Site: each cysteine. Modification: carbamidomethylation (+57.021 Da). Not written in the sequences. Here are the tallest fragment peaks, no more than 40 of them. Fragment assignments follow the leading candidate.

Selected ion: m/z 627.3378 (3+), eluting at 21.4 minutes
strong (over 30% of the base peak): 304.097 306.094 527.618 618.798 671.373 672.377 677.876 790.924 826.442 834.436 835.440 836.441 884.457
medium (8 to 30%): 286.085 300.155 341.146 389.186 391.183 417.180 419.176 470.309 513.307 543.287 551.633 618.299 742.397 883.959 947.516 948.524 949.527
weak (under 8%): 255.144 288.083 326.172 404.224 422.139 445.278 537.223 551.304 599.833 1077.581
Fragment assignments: y2-NH3+ (255.144), b3+ (300.155), int PEV (326.172), y4+ (470.309), y14+++ (527.618), y9++ (543.287), y10++ (599.833), y12++ (677.876), y13++ (742.397), y14++ (790.924), y15++ (826.442), y16++ (883.959), y16++ isotope (884.457)
Putative peptide: LDAPEVGISRQEDVVPR (90%)
Molecular formula: C80H134N24O28
Bond coverage: 8 of 16
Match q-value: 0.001
From protein: Pyruvate carboxylase (pyc, Q1D5L2)
Measured neutral mass: 1878.992 Da
Order not fixed by the main ion series: V6-G7, S9-D13, V14-R17

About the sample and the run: Source species: Myxococcus xanthus DK 1622. Recorded for this sample: strain: DK1622 background; material: cells. The digestion used trypsin. Instrument and fragmentation method: Orbitrap Exploris 480, HCD.